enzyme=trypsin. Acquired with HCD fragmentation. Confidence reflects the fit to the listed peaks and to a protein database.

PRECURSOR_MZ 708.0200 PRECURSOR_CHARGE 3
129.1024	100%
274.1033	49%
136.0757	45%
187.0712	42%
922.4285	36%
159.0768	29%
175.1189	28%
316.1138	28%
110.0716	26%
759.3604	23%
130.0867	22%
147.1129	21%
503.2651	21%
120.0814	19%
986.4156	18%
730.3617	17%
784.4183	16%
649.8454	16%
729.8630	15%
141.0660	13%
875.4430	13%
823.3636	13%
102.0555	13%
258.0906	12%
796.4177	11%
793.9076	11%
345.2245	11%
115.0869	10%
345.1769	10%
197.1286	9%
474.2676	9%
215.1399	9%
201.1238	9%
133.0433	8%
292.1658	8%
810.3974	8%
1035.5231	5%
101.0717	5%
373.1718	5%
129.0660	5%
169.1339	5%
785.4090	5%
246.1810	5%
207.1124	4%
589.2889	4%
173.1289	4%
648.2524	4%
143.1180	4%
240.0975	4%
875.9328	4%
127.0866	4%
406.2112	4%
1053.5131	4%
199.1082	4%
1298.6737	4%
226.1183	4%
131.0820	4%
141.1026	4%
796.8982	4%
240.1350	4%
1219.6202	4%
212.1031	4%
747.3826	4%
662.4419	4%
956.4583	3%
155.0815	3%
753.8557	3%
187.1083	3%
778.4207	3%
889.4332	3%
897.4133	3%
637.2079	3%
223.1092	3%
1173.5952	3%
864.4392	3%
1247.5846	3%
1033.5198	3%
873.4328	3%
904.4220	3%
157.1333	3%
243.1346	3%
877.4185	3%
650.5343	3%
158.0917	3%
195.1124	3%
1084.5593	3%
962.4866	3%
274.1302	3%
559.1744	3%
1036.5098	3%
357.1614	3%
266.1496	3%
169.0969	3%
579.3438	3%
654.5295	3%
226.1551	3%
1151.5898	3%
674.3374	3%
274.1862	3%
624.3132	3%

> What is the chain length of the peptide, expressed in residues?
A total of 19 residues.

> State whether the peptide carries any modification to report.
Yes, carbamidomethylation on C7 and carbamidomethylation on C17.

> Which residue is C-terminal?
Lysine (K)

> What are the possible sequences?
TGDVYKC[+57.0215]PVGRGESLPC[+57.0215]VK
ID confidence: 99%

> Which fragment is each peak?
- y1-H2O, 129.10
- b3, 274.10
- imm. Y, 136.08
- b2, 159.08
- y1-NH3, 130.09
- y1, 147.11
- y4, 503.27
- y13++ iso1, 730.36
- y12++, 649.85
- y13++, 729.86
- b2-H2O, 141.07
- y15++, 875.44
- imm. E, 102.06
- y14++, 793.91
- a4, 345.18
- imm. C(cam), 133.04
- b15++, 810.40
- b4, 373.17
- y2, 246.18
- y3, 406.21
- a2, 131.08
- b14++, 753.86
- y10-H2O, 1084.56
- internal C[+57.0215]PV, 357.16
- y18+++, 674.34